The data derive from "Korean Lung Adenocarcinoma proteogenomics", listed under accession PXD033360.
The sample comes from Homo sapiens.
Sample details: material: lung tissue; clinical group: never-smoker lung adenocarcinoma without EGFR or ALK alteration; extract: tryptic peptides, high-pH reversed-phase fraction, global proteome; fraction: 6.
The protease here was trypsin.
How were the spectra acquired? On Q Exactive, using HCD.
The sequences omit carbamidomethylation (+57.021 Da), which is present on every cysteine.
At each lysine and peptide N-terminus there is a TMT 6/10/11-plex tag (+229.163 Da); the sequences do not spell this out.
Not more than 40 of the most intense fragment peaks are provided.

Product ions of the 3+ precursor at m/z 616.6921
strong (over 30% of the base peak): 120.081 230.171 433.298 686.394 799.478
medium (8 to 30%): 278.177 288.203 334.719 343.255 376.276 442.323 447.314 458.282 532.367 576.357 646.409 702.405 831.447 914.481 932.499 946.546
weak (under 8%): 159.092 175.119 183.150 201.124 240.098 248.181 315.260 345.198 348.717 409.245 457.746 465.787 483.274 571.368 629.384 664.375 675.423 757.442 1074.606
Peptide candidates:
1. LVEDIFQQNVGK, probability 99%
Modifications: only the fixed ones
Chemical formula: C78[13C]8H140N18[15N]2O24
Share of listed intensity explained: 64%
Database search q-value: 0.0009
From protein: Histone lysine demethylase PHF8 (PHF8, Q9UPP1)
Peaks accounted for:
  120.08 imm. F
  230.17 intact tag
  315.26 a1
  343.26 b1
  376.28 y1
  433.30 y2
  442.32 b2
  532.37 y3
  571.37 b3
  629.38 y4-17
  646.41 y4
  686.39 b4
  757.44 y5-17
  799.48 b5
  946.55 b6
  1074.61 b7
Likely co-fragmented peptide: DLPFETLEVEAK, charge 3, m/z 617.02; its peaks: y2 447.31, b2 458.28, y3 576.36, y4 675.42, b4 702.41, b5 831.45, b6 932.50